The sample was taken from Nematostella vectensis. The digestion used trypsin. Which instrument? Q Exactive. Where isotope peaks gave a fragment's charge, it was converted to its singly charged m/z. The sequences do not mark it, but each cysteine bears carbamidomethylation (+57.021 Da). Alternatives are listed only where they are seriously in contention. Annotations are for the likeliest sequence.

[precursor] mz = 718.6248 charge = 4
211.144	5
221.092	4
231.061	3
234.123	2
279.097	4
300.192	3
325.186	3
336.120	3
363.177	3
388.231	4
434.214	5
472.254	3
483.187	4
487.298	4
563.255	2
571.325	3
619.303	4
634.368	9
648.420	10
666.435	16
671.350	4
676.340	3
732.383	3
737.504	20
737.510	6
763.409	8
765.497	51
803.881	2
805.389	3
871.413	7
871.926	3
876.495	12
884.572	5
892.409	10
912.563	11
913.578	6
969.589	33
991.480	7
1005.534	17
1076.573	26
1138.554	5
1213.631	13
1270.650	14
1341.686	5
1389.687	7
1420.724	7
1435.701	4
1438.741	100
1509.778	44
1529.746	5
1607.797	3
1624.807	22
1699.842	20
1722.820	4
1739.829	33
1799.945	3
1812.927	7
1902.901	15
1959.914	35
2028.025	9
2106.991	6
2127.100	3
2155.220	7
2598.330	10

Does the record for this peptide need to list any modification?
No reportable modification.

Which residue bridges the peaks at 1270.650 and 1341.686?
The distance between the peaks is 71.036, which fits the residue mass of alanine (A), 71.037.

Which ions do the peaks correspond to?
y(3) +NVR 388.23; y(4) +V 487.30; y(5) +F 634.37; y(6) +E 763.41; y(7) +L 876.50; y(8) +E 1005.53; y(9) +A 1076.57; y(10) +H 1213.63; y(11) +G 1270.65; y(12) +A 1341.69; y(12)(2+) 671.35; y(13) +P 1438.74; y(14) +A 1509.78; y(15) +D 1624.81; y(16) +D 1739.83; y(17) +Y 1902.90; y(18) +G 1959.91; y(19) +F 2106.99; b(6) 666.44; b(7) +V 765.50; b(8) +F 912.56; b(9) +G 969.59; y(13)-18 1420.72; y(15)-17 1607.80; y(16)-17 1722.82; b(6)-18 648.42; a(7) 737.50; a(8) 884.57; int PL 211.14; int GY 221.09; int DD 231.06; int YD 279.10; int LSV 300.19; int GYD 336.12; int PAGH 363.18; int PAGHA 434.21; int FGYD 483.19; int PAGHAE 563.26

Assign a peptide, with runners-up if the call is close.
IVRPLSVFGYDDAPAGHAELEFVNVR
P(correct): 99%
Competing matches: n/a

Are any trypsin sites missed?
It has none.

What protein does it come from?
Acyl-CoA dehydrogenase family member 10 (NEMVEDRAFT_v1g102677, A7S305), residues 828 to 853.

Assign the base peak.
m/z: 1438.741 | Ion: y(13) | Description: the last 13 residues (PAGHAELEFVNVR), charge 1+